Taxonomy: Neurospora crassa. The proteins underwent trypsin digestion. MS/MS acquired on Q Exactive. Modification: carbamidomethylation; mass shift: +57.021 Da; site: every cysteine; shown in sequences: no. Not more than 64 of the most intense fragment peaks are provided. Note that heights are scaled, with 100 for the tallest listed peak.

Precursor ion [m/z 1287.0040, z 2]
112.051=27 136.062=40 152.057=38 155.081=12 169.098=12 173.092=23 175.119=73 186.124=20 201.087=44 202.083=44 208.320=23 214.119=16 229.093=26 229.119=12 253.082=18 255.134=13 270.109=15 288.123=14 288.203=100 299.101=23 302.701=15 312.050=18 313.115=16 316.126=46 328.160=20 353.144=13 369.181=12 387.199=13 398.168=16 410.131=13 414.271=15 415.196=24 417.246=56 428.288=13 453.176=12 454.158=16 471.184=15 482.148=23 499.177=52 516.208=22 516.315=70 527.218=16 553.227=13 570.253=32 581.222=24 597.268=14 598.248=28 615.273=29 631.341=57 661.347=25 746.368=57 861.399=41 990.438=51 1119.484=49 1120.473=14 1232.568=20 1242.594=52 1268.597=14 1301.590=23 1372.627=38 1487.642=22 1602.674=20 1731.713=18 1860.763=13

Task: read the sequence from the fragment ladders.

The precursor has m/z 1287.0040 and charge 2+, which gives a neutral mass of 2571.993 Da.

y-ion ladder, read starting at the C-terminus, from H2O plus a proton (19.018):
y1 175.119: +156.101 = R
y2 288.203: +113.084 = L/I
y3 417.246: +129.043 = E
y4 516.315: +99.069 = V
y5 631.341: +115.026 = D
y6 746.368: +115.027 = D
y7 861.399: +115.031 = D
y8 990.438: +129.039 = E
y9 1119.484: +129.046 = E
y10 1232.568: +113.084 = L/I
The gap from the last y ion to the whole peptide (MH+) is 1340.43, which corresponds to a gap of unknown composition

b fragments, read from the N-terminus, starting with one proton (1.007):
b2 201.087: +200.080 = a gap, perhaps A + E
b3 288.123: +87.036 = S
b5 516.208: +228.085 = a gap, perhaps M + P, or N + N
b6 615.273: +99.065 = V

Between the cleavages of b 615.273 and y 1232.568, by the precursor mass: 726.17 = a gap of unknown composition

Partial sequence: [gap 200.080]S[gap 228.085]V[gap 726.17]LEEDDDVELR. Mass does not tell L from I, so L stands for either.

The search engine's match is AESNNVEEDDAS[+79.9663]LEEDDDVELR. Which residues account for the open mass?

AE weighs 200.080, for the gap of 200.080.
NN weighs 228.086, for the gap of 228.085.
EEDDAS[+79.9663] weighs 726.175, for the gap of 726.17.
The peptide's calculated mass is 2571.997 Da.

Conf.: 99%
Peaks accounted for: 173.09 a2, 175.12 y1, 186.12 NV-CO internal, 201.09 b2, 202.08 SN internal, 214.12 NV internal, 229.09 NN internal, 229.12 VE internal, 270.11 b3-H2O, 288.12 b3, 288.20 y2, 316.13 SNN internal, 328.16 NNV internal, 410.13 S[+79.9663]LE internal, 415.20 SNNV internal, 417.25 y3, 499.18 b5-NH3, 516.21 b5, 516.32 y4, 597.27 b6-H2O, 598.25 b6-NH3, 615.27 b6, 631.34 y5, 746.37 y6, 861.40 y7, 990.44 y8, 1119.48 y9, 1232.57 y10, 1301.59 y11-H3PO4, 1372.63 y12-H3PO4, 1487.64 y13-H3PO4, 1602.67 y14-H3PO4, 1731.71 y15-H3PO4, 1860.76 y16-H3PO4